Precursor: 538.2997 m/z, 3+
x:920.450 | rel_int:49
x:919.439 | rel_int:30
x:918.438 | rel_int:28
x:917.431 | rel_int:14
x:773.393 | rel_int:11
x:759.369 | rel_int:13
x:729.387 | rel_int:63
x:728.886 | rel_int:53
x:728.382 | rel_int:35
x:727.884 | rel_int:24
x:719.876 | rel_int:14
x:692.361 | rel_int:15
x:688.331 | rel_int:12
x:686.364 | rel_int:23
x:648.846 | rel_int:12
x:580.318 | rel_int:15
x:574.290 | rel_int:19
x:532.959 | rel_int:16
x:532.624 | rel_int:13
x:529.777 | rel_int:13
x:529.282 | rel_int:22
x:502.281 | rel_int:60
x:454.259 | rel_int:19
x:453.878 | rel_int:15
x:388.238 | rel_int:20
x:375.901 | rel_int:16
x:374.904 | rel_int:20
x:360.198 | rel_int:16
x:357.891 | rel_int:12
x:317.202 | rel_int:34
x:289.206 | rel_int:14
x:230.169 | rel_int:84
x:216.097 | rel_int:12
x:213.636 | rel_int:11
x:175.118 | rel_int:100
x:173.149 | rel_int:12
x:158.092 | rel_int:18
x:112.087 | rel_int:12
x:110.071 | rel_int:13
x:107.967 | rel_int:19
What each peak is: 175.118 is y1 +R, 360.198 is y3 +NA, 580.318 is y8(2+), 648.846 is y9(2+) +H, 317.202 is b1 +(tmt)-S, 454.259 is b2 +H, 158.092 is y1-17, 289.206 is a1, 532.624 is precursor-17(3+), 110.071 is imm(H), 112.087 is imm(R-17), 230.169 is whole tag, 532.959 is precursor-17(3+) iso1
Putative IDs:
1) (tmt)-SHAQK(tmt)NENAR | good, 90%
Modifications: a TMT 6/10/11-plex tag on the N-terminus and a TMT 6/10/11-plex tag on K5 | Elemental formula: C61[13C]8H115N21[15N]2O21 | Matched intensity: 37% | Bond coverage: 4 of 9 | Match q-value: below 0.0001 | Source protein: Myosin-9 (Myh9, Q8VDD5) | Position in protein: 1771-1780 | Taxon: Mus musculus | Order not shown by the fragments: A3-E7, N8-A9

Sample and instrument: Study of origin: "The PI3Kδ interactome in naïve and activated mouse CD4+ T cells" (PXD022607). Source species: Mus musculus. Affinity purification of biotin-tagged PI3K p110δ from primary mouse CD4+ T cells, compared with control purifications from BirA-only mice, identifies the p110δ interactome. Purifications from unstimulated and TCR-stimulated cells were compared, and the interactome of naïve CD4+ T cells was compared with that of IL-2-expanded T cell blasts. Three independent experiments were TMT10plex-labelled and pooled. Sample details: material: CD4+ T cell blasts; extract: streptavidin affinity purification; mixed: p110δ-AviTag vs control pull-down, unstimulated vs TCR-stimulated. The digestion used trypsin. MS instrument: Q Exactive Plus | fragmentation: HCD.